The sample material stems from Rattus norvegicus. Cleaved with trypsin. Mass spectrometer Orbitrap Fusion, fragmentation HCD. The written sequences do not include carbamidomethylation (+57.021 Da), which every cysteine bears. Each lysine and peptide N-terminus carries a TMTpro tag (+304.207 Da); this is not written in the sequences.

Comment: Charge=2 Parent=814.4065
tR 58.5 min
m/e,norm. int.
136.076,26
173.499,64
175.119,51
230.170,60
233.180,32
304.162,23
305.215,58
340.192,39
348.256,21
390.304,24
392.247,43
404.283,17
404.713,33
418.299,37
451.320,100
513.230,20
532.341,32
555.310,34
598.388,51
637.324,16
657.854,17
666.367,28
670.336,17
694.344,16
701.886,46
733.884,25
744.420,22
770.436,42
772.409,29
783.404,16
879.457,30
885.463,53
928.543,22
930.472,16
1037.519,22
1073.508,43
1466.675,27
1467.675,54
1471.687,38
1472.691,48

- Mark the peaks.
  175.119 y1; 304.162 y2; 1073.508 y9; 392.247 b1; 555.310 b2; 783.404 b4; 930.472 b5; 513.230 y4-17; 136.076 Y immonium; 305.215 tag ion

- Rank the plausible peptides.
  1. SYPMFPAPEER (almost certain)

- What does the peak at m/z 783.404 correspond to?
  m/z 783.404: b4, the first 4 residues (SYPM), charge 1+.

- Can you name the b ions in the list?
  b1, b2, b4 and b5.